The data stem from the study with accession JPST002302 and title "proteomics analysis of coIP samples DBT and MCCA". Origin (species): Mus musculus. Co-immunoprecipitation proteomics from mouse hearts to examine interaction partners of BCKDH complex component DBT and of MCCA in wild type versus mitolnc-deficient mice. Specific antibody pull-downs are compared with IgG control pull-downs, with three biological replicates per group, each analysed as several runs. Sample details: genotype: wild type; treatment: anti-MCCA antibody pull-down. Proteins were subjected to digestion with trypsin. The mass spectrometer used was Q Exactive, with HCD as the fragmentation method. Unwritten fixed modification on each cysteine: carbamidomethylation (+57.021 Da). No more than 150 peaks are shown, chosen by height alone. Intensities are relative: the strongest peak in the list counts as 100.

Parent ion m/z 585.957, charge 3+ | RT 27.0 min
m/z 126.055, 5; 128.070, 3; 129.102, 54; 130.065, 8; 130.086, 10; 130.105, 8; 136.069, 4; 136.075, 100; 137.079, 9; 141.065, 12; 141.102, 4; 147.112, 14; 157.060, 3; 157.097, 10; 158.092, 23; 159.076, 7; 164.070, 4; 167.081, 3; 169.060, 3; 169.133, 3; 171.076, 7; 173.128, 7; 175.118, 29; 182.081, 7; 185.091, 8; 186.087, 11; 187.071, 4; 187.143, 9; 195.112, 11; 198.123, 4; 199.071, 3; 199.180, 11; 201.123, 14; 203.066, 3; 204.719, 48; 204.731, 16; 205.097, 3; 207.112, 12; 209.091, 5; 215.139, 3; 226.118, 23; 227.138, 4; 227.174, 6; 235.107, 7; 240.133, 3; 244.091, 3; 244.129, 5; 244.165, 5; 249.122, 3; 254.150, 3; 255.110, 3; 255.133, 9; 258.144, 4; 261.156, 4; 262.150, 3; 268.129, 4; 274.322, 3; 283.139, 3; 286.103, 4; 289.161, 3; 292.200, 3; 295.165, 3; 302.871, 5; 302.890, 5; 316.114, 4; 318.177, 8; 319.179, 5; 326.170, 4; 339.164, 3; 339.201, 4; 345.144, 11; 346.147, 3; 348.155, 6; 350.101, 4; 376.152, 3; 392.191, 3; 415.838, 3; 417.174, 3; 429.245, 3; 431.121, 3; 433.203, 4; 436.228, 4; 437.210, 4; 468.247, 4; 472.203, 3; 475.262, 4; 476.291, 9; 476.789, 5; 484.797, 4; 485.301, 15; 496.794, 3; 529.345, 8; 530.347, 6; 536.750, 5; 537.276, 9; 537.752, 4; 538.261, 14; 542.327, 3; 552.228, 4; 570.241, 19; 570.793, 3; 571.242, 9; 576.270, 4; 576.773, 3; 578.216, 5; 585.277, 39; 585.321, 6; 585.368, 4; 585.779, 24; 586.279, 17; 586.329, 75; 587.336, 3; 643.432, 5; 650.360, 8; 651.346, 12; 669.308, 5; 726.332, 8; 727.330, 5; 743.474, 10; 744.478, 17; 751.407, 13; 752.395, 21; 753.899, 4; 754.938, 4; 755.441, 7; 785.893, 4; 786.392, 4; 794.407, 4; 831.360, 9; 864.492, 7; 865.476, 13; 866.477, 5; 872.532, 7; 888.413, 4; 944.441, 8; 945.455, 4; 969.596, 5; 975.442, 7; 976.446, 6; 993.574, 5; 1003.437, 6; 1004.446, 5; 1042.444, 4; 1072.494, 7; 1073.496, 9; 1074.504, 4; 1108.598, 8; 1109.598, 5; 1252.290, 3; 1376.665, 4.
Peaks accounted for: 175.12 y1 | 437.21 y3 | 538.26 y4 | 651.35 y5 | 752.40 y6 | 865.48 y7 | 993.57 y8 | 1108.60 y9 | 785.89 y13++ | 186.09 b2 | 169.06 b2-NH3 | 255.11 b3-H2O | 158.09 a2 | 786.39 y13++ isotope | 866.48 y7 isotope | 1109.60 y9 isotope
Proposed peptides:
  NASDM(+15.99)IDKLTLTFN(+0.98)R	high, 95%
Matched intensity: 13%
From protein: ATP synthase F(1) complex subunit gamma, mitochondrial (Atp5f1c, Q91VR2)
Protein positions: 263-277
Observed mass: 1754.849 Da
Order not shown by the fragments: N1-A2, S3-I6, F13-N14